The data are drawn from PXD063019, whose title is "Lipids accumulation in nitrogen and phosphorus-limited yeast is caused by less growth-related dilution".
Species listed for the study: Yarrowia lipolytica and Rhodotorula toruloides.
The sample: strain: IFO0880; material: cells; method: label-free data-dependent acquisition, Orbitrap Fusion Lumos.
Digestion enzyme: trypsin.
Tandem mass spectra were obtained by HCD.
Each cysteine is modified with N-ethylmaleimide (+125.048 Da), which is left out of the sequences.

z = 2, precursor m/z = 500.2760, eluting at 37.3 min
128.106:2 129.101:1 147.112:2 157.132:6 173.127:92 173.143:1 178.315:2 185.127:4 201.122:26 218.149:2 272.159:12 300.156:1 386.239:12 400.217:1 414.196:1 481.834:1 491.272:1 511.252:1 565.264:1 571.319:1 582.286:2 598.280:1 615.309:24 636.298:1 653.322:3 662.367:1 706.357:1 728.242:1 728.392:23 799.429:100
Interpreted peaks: 799.429 (y8); 173.127 (a2); 201.122 (b2); 615.309 (y6); 728.392 (y7); 272.159 (b3); 386.239 (y4); 157.132 (internal IA-CO); 185.127 (internal IA); 147.112 (y1); 218.149 (y2); 400.217 (y8 2+); 300.156 (internal ALD); 491.272 (p-H2O 2+); 598.280 (y6-NH3); 129.101 (y1-H2O); 414.196 (internal ALDN)
Candidate: SIALDNPAAK - 99%
Mods: none | Calculated monoisotopic mass: 998.5397 Da | Mass error: -2.2 ppm | Cleavages seen: 6 of 9 | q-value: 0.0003 | Stretches of unproven order: S1-I2, D5-N6, P7-A8